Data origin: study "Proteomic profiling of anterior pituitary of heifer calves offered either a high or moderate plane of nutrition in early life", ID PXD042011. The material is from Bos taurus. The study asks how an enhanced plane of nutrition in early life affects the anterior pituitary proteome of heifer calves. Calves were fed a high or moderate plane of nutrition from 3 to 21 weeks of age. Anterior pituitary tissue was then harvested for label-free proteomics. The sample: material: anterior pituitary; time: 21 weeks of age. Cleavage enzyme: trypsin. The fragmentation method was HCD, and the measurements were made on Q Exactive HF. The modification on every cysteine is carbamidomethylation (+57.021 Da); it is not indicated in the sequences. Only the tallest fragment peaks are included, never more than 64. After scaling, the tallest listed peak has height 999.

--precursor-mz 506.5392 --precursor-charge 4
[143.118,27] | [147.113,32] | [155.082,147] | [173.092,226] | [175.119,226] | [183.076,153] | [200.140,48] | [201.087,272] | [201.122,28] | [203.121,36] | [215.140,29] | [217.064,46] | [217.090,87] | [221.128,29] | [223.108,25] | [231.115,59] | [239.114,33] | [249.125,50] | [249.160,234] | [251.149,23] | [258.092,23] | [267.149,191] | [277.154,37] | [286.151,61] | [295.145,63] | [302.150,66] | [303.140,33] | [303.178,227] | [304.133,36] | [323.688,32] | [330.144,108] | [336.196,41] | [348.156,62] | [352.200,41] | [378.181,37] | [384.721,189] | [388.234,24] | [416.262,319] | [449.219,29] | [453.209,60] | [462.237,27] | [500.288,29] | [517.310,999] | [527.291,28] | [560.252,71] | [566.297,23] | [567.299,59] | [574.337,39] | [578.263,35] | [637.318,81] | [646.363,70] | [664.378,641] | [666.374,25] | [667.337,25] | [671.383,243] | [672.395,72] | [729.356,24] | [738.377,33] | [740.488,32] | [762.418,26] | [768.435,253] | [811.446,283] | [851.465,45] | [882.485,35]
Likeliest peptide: LYSEVHLTLAKPPSVVNR [90%]
Chemical formula: C92H151N25O26 | Mass error: +0.7 ppm | Matched intensity: 19% | Bond coverage: 6 of 17 | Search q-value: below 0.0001 | From protein: Synaptopodin (SYNPO, E1BA93) | Position in protein: 464-481 | Residues the ladder does not order: L1-Y2, S3-H6, L7-K11, P13-V15, V16-N17
Identified fragments:
| m/z | ion |
|---|---|
| 175.119 | y1 |
| 388.234 | y3 |
| 671.383 | y6 |
| 336.196 | y6²⁺ |
| 768.435 | y7 |
| 384.721 | y7²⁺ |
| 277.154 | b2 |
| 729.356 | b6 |
| 249.160 | a2 |
Probably co-isolated: EAFFTIQR (2+, m/z 506.27): b2 201.087, y2 303.178, b3 348.156, y3 416.262, y4 517.310, y5 664.378, y6 811.446, y7 882.485